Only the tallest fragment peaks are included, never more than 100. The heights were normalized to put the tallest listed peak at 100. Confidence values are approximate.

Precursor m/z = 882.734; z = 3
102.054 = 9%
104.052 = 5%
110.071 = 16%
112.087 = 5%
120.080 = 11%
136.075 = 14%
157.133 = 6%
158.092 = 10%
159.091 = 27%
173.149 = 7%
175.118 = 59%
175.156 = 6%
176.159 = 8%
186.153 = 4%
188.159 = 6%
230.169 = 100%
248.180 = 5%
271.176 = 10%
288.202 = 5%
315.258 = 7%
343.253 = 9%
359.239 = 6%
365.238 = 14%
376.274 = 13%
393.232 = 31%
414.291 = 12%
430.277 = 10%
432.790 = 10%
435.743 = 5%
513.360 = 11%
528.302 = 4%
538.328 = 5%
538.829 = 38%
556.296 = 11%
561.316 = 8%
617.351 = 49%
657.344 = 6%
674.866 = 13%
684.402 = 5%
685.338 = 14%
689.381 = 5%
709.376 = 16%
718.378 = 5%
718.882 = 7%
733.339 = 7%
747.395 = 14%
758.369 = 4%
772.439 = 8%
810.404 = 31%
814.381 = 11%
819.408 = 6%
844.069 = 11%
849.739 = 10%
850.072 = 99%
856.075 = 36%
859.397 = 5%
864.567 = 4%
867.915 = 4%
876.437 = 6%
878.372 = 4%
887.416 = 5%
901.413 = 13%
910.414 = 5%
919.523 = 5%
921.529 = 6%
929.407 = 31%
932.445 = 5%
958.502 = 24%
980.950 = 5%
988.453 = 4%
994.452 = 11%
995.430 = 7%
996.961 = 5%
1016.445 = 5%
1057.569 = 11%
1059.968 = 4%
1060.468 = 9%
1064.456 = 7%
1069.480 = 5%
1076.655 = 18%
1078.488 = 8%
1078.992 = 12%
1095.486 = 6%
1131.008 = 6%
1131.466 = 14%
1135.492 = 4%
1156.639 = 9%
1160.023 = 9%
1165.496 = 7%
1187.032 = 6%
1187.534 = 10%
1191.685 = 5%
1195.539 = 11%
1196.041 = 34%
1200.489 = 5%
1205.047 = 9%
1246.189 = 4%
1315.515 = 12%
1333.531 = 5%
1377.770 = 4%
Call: (+229.16)-YYEEDSDS(+79.97)DK(+229.16)EWMAALR
Confidence: almost certain
PTMs: a TMT 6/10/11-plex tag on the N-terminus, phosphorylation on S8 and a TMT 6/10/11-plex tag on K10
Molecular formula: C107[13C]8H171N24[15N]2O41PS
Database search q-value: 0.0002
Species: Rattus norvegicus
Residues whose order the peaks leave open: none
Assigned peaks: 175.118 y1+, 288.202 y2+, 359.239 y3+, 430.277 y4+, 561.316 y5+, 747.395 y6+, 876.437 y7+, 617.351 y8++, 674.866 y9++, 758.369 y10++, 859.397 y12++, 393.232 b1+, 556.296 b2+, 685.338 b3+, 814.381 b4+, 929.407 b5+, 1016.445 b6+, 1131.466 b7+, 158.092 y1-NH3+, 271.176 y2-NH3+, 709.376 y10-H3PO4++, 810.404 y12-H3PO4++, 867.915 y13-H3PO4++, 932.445 y14-H3PO4++, 996.961 y15-H3PO4++, 1078.488 y16-H3PO4++, 1200.489 b8-H3PO4+, 1315.515 b9-H3PO4+, 901.413 b11-H3PO4++, 994.452 b12-H3PO4++, 1059.968 b13-H3PO4++, 1095.486 b14-H3PO4++, 1131.008 b15-H3PO4++, 365.238 a1+, 528.302 a2+, 657.344 a3+, 850.072 prec-H3PO4+++, 102.054 imm E, 104.052 imm M, 112.087 imm R-NH3, 136.075 imm Y, 159.091 imm W, 230.169 cleaved tag, 1060.468 b13-H3PO4++ M+1, 1078.992 y16-H3PO4++ M+1

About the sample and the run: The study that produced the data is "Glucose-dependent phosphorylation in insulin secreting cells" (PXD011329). Sample origin: Rattus norvegicus. Conditions of this sample: strain: INS-1E; material: cell lysate; medium: Krebs-Ringer bicarbonate HEPES buffer; extract: TiO2 phosphopeptide-enriched; multiplexed conditions: high glucose 16.7 mM and low glucose 2.5 mM at 5, 30 and 60 min. The digestion used trypsin. Instrument for these spectra: LTQ Orbitrap Elite.